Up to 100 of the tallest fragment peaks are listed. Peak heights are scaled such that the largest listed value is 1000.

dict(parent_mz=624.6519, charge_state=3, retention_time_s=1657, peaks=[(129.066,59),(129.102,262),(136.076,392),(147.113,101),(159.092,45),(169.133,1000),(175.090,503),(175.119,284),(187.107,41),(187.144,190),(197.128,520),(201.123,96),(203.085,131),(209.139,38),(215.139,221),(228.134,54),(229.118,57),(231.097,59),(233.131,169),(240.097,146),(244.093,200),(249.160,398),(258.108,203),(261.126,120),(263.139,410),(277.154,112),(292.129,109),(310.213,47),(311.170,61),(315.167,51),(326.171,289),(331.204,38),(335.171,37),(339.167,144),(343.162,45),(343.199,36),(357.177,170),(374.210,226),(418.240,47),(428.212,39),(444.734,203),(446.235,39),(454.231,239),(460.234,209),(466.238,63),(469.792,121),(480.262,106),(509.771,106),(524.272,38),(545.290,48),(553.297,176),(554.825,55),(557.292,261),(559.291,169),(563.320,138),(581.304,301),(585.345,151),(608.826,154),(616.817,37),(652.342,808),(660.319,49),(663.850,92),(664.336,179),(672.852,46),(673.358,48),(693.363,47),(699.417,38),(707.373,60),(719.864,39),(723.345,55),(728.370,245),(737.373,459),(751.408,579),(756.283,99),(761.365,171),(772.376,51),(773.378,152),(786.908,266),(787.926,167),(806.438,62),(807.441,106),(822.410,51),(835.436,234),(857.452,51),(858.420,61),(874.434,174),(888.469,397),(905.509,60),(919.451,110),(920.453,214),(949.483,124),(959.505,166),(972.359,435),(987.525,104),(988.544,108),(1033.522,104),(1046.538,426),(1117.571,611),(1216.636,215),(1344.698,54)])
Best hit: AMPVEQVASAHVAYSGVR, confident, 99%
Mods: none
Monoisotopic mass: 1870.9360 Da
Mass error: -1.1 ppm
Residues the ladder does not order: A1-M2, G16-V17
Fragment assignments: 136.08 -> immonium Y; 169.13 -> internal PV-CO; 175.09 -> a(2); 175.12 -> y(1); 197.13 -> internal PV; 201.12 -> internal VE-CO; 203.09 -> b(2); 228.13 -> internal QV; 229.12 -> internal VE; 240.10 -> internal EQ-H2O; 258.11 -> internal EQ; 326.17 -> internal PVE; 331.20 -> y(3); 339.17 -> internal VEQ-H2O; 357.18 -> internal VEQ; 418.24 -> y(4); 428.21 -> internal EQVA; 444.73 -> y(8)²⁺; 454.23 -> internal PVEQ; 480.26 -> y(9)²⁺; 553.30 -> internal PVEQV; 557.29 -> y(16)³⁺; 559.29 -> y(11)²⁺; 581.30 -> y(5); 608.83 -> y(12)²⁺; 652.34 -> y(6); 663.85 -> y(13)-H2O²⁺; 664.34 -> y(13)-NH3²⁺; 672.85 -> y(13)²⁺; 673.36 -> y(13)²⁺ iso1; 728.37 -> y(14)-H2O²⁺; 737.37 -> y(14)²⁺; 751.41 -> y(7); 786.91 -> y(15)²⁺; 835.44 -> y(16)²⁺; 888.47 -> y(8); 959.51 -> y(9); 1046.54 -> y(10); 1117.57 -> y(11); 1216.64 -> y(12); 1344.70 -> y(13)

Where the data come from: The digestion used trypsin. The mass spectrometer was Q Exactive.